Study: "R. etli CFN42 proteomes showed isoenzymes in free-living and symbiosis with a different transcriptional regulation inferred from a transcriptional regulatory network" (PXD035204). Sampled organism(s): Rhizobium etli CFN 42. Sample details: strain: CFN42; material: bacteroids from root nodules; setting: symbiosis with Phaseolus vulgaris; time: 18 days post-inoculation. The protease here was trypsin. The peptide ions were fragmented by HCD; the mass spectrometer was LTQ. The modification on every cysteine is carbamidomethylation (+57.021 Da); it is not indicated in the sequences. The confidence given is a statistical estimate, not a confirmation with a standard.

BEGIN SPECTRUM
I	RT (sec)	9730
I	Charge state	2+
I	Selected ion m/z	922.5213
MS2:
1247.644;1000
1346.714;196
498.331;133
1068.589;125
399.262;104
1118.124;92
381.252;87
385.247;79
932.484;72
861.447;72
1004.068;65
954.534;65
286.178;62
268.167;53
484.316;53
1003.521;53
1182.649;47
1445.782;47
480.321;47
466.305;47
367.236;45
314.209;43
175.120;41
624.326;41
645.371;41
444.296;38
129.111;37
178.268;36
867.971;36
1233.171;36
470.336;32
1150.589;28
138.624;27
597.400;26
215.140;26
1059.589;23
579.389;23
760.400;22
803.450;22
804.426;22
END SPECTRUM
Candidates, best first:
1) AITLVVPFAAGGSTDVVAR | 99%
Modifications: none
Monoisotopic mass: 1843.0203 Da
Error: +4.2 ppm
Intensity explained: 71%
Bond coverage: 11 of 18
Species: Rhizobium etli
Assignments: y13 at 1247.64, y14 at 1346.71, b5 at 498.33, b4 at 399.26, b4-H2O at 381.25, y10 at 932.48, y9 at 861.45, b3 at 286.18, b3-H2O at 268.17, y11 at 1003.52, y15 at 1445.78, b5-H2O at 480.32, internal TLV at 314.21, y1 at 175.12, y13++ at 624.33, y4 at 444.30, a5 at 470.34, y12 at 1150.59, b6 at 597.40, internal IT at 215.14, b6-H2O at 579.39, y8 at 804.43